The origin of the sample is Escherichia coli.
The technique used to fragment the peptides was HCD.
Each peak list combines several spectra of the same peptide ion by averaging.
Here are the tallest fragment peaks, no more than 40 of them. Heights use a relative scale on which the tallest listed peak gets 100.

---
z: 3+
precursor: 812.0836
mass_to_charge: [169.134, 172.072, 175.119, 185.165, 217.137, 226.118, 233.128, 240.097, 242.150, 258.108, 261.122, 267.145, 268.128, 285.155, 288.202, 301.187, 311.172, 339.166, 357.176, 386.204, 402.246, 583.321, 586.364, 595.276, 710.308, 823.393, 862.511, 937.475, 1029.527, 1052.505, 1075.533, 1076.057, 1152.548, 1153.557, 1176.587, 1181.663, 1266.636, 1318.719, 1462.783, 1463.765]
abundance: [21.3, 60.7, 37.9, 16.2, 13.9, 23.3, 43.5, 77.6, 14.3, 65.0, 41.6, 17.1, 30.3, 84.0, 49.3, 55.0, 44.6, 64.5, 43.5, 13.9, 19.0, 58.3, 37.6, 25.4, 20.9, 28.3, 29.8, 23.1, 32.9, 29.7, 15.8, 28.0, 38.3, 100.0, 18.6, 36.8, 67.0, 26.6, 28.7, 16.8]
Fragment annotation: 172.072 b2, 175.119 y1, 240.097 internal GEA-H2O, 258.108 internal GEA, 267.145 b3-H2O, 268.128 b3-NH3, 285.155 b3, 386.204 b4, 402.246 y3, 586.364 y5, 862.511 y7, 1075.533 y20²⁺, 1181.663 y10, 1318.719 y11, 1462.783 y13, 1463.765 y13 13C
Putative peptide: NGLTGEADTLGSHGYVYIAILNR, 90%
Mods: none; Elemental formula: C107H168N30O35